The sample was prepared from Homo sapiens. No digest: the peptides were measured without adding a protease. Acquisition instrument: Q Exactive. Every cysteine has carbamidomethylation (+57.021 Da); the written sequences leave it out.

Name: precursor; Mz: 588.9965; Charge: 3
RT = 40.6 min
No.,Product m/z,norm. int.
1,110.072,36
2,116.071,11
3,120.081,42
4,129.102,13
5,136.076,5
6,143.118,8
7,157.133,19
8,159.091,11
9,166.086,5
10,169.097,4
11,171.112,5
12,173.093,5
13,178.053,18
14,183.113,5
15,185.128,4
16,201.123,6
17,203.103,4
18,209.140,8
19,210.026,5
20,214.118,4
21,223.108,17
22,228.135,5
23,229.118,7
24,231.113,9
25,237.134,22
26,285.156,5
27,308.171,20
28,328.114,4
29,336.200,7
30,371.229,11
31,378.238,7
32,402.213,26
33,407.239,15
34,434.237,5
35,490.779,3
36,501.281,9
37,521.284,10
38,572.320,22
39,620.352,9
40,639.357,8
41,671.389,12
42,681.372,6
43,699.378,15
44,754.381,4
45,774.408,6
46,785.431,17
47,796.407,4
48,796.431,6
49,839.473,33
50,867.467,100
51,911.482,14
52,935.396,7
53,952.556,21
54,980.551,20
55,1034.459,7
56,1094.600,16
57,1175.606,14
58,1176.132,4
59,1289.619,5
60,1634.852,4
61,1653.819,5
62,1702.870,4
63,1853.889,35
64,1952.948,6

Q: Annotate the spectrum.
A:
ion	m/z
y1	166.086
y3	402.213
y4	501.281
y5	572.320
y6	671.389
y6++	336.200
y7	785.431
b2	229.118
b7	699.378
b8	796.431
b9	867.467
b9++	434.237
b10	980.551
b10++	490.779
b11	1094.600
y16-NH3	1634.852
b7-H2O	681.372
a2	201.123
a9	839.473
a10	952.556
int AV-CO	143.118
int AI-CO	157.133
int PA	169.097
int AV	171.112
int AI	185.128
int VH-CO	209.140
int NV	214.118
int IN	228.135
int VH	237.134
int NVA	285.156
int AVH	308.171
int VAVH	407.239
imm H	110.072
imm F	120.081

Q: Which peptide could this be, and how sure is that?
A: LDAVRGSPAINVAVHVF
Chance of being right: 0.99

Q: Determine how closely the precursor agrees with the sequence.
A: Since the calculated m/z is 588.9967, the error works out to -0.3 ppm.